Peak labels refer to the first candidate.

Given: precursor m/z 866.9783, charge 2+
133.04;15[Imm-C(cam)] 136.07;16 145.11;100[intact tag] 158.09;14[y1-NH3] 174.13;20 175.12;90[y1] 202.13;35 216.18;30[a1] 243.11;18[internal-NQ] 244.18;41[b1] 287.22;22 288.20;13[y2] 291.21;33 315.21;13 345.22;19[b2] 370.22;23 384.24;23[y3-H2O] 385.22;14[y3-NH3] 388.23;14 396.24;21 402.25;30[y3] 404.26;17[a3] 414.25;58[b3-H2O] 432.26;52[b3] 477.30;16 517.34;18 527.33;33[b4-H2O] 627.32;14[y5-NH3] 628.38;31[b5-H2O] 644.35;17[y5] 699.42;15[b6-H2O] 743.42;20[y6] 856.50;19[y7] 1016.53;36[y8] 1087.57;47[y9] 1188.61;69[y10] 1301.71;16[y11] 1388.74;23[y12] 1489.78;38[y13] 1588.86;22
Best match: [iTRAQ4plex]-VTSLTAC[Carbamidomethyl]LVNQNLR (almost certain, 99%)
Calculated monoisotopic mass: 1731.9423 Da
Error: -0.2 ppm
Backbone bonds with an ion: 12 of 13
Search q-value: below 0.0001
From protein: Thy-1 membrane glycoprotein (Thy1, P01831)
Precursor neutral mass: 1731.942 Da

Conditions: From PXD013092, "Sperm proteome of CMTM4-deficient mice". Derived from Mus musculus. Sample details: material: sperm; itraq mix: Cmtm4 knockout and wild type. Proteolysis was carried out with trypsin. The instrument in this experiment was Q Exactive.